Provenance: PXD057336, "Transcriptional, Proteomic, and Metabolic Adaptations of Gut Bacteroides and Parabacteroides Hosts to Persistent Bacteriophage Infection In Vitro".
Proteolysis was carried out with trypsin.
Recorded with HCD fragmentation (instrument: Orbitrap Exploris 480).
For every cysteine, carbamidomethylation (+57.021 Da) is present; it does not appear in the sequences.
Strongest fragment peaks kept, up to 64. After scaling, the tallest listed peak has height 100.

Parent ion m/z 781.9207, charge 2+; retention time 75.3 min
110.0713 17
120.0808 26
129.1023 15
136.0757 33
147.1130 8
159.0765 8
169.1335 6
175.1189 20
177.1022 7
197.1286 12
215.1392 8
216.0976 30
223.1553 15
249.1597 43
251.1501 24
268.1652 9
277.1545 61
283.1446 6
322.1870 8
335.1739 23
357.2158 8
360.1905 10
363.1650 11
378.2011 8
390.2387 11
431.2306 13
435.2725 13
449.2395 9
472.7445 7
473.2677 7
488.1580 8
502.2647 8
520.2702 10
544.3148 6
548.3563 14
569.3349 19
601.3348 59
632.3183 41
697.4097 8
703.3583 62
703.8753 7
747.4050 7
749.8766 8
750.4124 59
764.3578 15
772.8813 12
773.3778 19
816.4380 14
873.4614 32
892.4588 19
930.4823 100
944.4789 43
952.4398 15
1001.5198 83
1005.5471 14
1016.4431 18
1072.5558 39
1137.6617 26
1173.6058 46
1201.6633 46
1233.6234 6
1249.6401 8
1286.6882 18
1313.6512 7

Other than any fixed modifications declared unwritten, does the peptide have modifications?
No modifications to list.

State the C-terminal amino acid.
The residue is arginine (R).

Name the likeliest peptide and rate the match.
{"IYLTAAGGIAPTVCR": "very high, 99%"}

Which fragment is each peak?
mz,ion
136.0757,imm Y
175.1189,y_1
197.1286,internal LT-H2O
215.1392,internal LT
249.1597,a_2
277.1545,b_2
357.2158,internal LTAA
360.1905,internal YLT-H2O
378.2011,internal YLT
390.2387,b_3
449.2395,internal YLTA
544.3148,b_5-H2O
632.3183,y_5
703.3583,y_6
747.4050,b_8
816.4380,y_7
873.4614,y_8
930.4823,y_9
1001.5198,y_10
1072.5558,y_11
1173.6058,y_12
1286.6882,y_13
Probably mixed in: SAGFPVIKDLM(ox)VDR/2 at m/z 782.41, with b_2 159.0765, b_3 216.0976, b_4 363.1650, y_6 764.3578, y_7 892.4588, y_10 1201.6633